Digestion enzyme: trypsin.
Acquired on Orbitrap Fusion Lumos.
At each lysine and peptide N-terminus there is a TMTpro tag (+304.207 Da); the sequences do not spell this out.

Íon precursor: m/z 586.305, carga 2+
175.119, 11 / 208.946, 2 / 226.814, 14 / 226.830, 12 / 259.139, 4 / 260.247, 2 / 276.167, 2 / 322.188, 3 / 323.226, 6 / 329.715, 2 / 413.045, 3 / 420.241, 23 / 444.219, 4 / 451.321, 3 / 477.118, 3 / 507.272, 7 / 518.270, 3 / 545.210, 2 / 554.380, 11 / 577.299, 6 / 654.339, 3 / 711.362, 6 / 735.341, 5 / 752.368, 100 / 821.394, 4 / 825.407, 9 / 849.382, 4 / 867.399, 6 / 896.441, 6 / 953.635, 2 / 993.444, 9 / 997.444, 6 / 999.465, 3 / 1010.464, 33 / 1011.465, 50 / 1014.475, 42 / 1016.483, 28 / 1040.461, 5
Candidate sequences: {"N[Deamidated]SFGNATR": "99%"}
Mods: deamidation on N1; Chemical formula: C43[13C]7H79N13[15N]2O17; Share of listed intensity explained: 43%; Cleavages seen: 7 of 7; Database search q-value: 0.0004; Observed mass: 1170.595 Da; Residues the ladder does not order: none
Fragment ions: 175.119 y1, 259.139 y2-NH3, 276.167 y2, 420.241 b1, 444.219 y4-NH3, 507.272 b2, 518.270 y5, 577.299 precursor-H2O²⁺, 654.339 b3, 711.362 b4, 735.341 y7-NH3, 752.368 y7, 825.407 b5, 896.441 b6